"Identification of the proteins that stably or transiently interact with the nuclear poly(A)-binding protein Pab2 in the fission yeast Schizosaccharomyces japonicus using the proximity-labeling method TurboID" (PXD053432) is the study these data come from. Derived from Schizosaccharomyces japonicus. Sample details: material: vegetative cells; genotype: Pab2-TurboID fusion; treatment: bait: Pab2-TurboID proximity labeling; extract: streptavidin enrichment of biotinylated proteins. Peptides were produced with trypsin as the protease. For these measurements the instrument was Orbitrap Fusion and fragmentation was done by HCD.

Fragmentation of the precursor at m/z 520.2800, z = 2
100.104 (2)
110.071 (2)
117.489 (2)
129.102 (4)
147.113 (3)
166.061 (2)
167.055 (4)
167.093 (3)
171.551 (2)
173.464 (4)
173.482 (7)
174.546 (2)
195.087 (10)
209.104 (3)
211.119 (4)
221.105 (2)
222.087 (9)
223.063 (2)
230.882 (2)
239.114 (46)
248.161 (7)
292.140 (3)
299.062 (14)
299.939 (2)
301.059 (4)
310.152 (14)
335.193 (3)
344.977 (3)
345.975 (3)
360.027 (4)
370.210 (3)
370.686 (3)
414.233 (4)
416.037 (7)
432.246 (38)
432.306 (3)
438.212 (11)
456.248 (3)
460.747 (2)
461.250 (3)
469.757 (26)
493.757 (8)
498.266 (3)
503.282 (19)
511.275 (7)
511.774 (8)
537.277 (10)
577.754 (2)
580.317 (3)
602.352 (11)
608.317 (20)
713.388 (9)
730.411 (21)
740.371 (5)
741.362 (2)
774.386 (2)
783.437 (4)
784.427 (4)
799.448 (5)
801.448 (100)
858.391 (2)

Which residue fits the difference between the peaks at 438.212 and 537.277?
Spacing 99.065 -> valine (V), residue mass 99.068.

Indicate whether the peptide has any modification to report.
No, nothing to report.

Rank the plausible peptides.
1. THAQVAPSTK: almost certain, 99%

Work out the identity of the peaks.
immonium H (110.07), y1-18 (129.10), y1 (147.11), int HA (209.10), a2 (211.12), b2-18 (221.11), b2 (239.11), y2 (248.16), b3-18 (292.14), b3 (310.15), y3 (335.19), int AQVA (370.21), y4-18 (414.23), y4 (432.25), b4 (438.21), y9^2 (469.76), y5 (503.28), prec-18^2 (511.28), prec-18^2 M+1 (511.77), b5 (537.28), a6 (580.32), y6 (602.35), b6 (608.32), y7-17 (713.39), y7 (730.41), b8-18 (774.39), y8-18 (783.44), y8-17 (784.43), y8 (801.45)

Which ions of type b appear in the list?
b2, b3, b4, b5 and b6.

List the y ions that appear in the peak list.
y1, y2, y3, y4, y5, y6, y7, y8 and y9.

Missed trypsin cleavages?
No missed cleavages.

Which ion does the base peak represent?
The peak at m/z 801.448 belongs to y8, i.e. the last 8 residues (AQVAPSTK), charge 1+.